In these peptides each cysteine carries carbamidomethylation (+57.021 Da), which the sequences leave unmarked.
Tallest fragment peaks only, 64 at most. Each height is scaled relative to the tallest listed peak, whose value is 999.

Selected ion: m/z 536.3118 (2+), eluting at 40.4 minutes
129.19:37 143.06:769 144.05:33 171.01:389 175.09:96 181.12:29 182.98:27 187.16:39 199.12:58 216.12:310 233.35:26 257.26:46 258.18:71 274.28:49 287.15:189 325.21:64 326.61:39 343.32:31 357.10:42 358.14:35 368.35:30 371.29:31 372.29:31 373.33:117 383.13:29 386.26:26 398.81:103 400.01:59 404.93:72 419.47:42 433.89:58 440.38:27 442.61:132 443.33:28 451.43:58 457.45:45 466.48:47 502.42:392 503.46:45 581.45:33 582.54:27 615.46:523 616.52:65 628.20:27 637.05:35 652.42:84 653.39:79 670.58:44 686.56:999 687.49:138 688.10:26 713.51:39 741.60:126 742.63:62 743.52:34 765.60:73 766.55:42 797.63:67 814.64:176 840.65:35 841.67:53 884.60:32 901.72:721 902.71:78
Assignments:
175.09,y1
274.28,y2
373.33,y3
502.42,y4
615.46,y5
686.56,y6
814.64,y7
901.72,y8
171.01,b2
258.18,b3
386.26,b4
457.45,b5
257.26,y2-NH3
398.81,y7-H2O++
884.60,y8-NH3
442.61,y8-H2O++
368.35,b4-H2O
440.38,b5-NH3
143.06,a2
503.46,y4 isotope
616.52,y5 isotope
687.49,y6 isotope
902.71,y8 isotope
Best hit: AVSQAIEVVR
P(correct): 0.99
PTMs: none
Intensity explained: 69%
Bonds covered: 8 of 9
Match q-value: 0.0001
From protein: Protein translocase subunit SecD (secD, A0A1S1P3C0)
Residues: 169-178

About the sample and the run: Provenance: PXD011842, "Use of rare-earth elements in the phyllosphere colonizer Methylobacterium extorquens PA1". Derived from Methylorubrum extorquens PA1. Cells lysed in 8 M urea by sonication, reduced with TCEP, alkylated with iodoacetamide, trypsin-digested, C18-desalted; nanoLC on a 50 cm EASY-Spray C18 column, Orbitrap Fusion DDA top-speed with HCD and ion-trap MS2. Sample conditions: strain: PA1; material: bacterial cells. Digestion: trypsin. Spectra were recorded on Orbitrap Fusion using HCD fragmentation. Fragment tolerance: 0.5 m/z.